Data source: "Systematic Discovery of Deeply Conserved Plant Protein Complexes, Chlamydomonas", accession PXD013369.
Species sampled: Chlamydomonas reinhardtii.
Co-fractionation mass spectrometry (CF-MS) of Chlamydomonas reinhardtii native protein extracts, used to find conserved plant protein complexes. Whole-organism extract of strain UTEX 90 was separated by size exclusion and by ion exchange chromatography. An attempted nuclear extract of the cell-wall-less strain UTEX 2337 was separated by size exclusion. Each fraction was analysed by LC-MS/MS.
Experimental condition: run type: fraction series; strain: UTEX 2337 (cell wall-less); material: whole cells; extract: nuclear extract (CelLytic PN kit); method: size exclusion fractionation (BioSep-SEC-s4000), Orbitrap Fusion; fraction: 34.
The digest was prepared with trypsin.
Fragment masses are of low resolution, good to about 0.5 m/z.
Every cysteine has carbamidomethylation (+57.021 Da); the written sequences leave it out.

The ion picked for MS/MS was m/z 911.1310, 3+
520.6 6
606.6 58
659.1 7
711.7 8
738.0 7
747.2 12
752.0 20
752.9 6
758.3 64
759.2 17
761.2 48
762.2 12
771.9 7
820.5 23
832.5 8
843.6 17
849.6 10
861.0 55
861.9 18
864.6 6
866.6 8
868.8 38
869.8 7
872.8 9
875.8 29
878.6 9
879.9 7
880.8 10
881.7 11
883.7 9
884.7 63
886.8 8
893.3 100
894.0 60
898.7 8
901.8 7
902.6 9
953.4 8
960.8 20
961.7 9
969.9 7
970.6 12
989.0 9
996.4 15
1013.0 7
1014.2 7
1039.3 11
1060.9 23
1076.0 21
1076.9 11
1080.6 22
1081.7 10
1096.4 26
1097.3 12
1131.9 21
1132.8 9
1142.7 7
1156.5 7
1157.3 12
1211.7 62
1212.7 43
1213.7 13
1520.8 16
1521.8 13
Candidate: ADSPVAAEAGSLSGHAVPGSPTLEELLR
Certainty: 0.90
Mods: none
Formula: C117H191N33O42
Calculated monoisotopic mass: 2730.3824 Da
Precursor mass error: -4.1 ppm
Bonds covered: 10 of 27
From protein: tRNA uridine 5-carboxymethylaminomethyl modification enzyme C-terminal subdomain domain-containing protein (CHLRE_10g428678v5, A0A2K3D9P2)
Protein positions: 575-602
Peak annotations: {"606.6": "y11++", "711.7": "b16++", "761.2": "b17++", "820.5": "y25+++", "881.7": "b20++", "960.8": "y19++", "970.6": "y8", "996.4": "y20++", "1060.9": "y21++", "1096.4": "y22++", "1131.9": "y23++", "1156.5": "b13", "1157.3": "b25-H2O++", "1211.7": "y11", "1212.7": "y11 isotope", "1520.8": "b17", "1521.8": "b17 isotope"}